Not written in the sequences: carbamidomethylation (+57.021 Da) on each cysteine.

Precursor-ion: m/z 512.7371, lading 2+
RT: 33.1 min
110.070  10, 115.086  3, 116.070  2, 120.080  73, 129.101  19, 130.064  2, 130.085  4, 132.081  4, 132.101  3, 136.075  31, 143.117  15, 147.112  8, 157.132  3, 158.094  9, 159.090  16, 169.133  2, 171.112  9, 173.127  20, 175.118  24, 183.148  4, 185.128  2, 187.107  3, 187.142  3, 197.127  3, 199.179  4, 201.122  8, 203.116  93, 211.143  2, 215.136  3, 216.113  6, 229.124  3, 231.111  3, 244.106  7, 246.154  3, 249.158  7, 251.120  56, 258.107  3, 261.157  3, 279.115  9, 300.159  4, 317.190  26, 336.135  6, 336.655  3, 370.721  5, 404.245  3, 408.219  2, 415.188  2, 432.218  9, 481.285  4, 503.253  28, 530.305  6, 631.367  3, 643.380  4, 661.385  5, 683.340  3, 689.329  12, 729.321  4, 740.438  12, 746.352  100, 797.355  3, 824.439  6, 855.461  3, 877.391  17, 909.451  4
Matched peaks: 120.080 (immonium F) | 158.094 (y1-NH3) | 159.090 (immonium W) | 175.118 (y1) | 216.113 (int. GW-CO) | 244.106 (int. GW) | 246.154 (y2) | 251.120 (a2) | 258.107 (int. ADA) | 279.115 (b2) | 317.190 (y3) | 336.135 (b3) | 336.655 (y6-NH3 2+) | 415.188 (y4-NH3) | 432.218 (y4) | 503.253 (y5) | 689.329 (y6) | 729.321 (y7-NH3) | 746.352 (y7) | 877.391 (y8)
First choice: FMGWADAAR - 99%
PTMs: none
Molecular formula: C46H65N13O12S
Intensity explained: 54%
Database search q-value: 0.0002

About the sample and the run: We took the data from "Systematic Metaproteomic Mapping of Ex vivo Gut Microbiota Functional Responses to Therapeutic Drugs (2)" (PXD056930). Sample conditions: organism: human gut metagenome; material: feces (ex vivo cultured gut microbiota). Proteolysis: trypsin. Instrument: Orbitrap Exploris 480; fragmentation: HCD.